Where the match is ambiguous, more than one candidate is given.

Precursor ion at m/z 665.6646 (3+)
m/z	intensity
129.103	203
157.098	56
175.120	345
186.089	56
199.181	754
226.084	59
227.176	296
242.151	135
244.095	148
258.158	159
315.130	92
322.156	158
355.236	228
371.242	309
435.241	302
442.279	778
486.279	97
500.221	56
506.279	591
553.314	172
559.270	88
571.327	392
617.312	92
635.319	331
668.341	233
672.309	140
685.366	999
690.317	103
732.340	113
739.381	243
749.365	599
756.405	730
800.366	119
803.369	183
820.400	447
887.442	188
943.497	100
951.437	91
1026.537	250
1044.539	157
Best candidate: LLQMKEEATMANEALM[Oxidation]R
P(correct): 99%
Chemical formula: C82H143N23O28S3; Calculated monoisotopic mass: 1993.9635 Da; Intensity explained: 83%; Bonds covered: 12 of 16; Protein match: Merlin (NF2, P35240); Location: 360-376; Taxon: Homo sapiens; Observed mass: 1993.972 Da; Residues the ladder does not order: K5-A8
Ion assignments: y1 175.120, internal AN 186.089, a2 199.181, internal NE-H2O 226.084, b2 227.176, internal LQ 242.151, internal NE 244.095, y2-CH4SO 258.158, internal ANE 315.130, y2 322.156, b3 355.236, y3-CH4SO 371.242, y3 435.241, y4-CH4SO 442.279, b4 486.279, y4 506.279, y5-H2O 617.312, y5 635.319, y6-CH4SO 685.366, y6-NH3 732.340, y6 749.365, y7-CH4SO 756.405, y7-NH3 803.369, y7 820.400, y8-CH4SO 887.442, b8 943.497, y8 951.437, b9-H2O 1026.537, b9 1044.539

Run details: Sample source (organism): Homo sapiens. The protease here was trypsin. Which fragmentation method? HCD.